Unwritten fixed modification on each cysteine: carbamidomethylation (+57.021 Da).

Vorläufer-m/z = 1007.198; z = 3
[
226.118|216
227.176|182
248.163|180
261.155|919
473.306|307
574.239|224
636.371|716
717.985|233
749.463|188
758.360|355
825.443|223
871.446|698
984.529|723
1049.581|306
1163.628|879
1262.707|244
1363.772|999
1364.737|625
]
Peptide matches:
1. AASSQEALLLLGSDSNVTVNTAQLYLVNK | 0.90
Molecular formula: C131H219N35O46; Calculated mass: 3018.5873 Da; Intensity explained: 82%; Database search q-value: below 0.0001; Species: Streptococcus mutans; Stretches of unproven order: A1-E6, A7-L8, L11-V17, T21-Q23, L26-V27, N28-K29
Interpreted peaks:
261.155 y(2)
473.306 y(4)
636.371 y(5)
749.463 y(6)
1049.581 y(9)
1163.628 y(10)
1262.707 y(11)
1363.772 y(12)
574.239 b(6)
758.360 b(8)
871.446 b(9)
984.529 b(10)
227.176 int(LL)

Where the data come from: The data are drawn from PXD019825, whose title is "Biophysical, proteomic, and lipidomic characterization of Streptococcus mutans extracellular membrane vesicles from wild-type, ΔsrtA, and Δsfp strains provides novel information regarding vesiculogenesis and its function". Source organism: Streptococcus mutans serotype C. For digestion, trypsin was used. Instrument used: Q Exactive HF.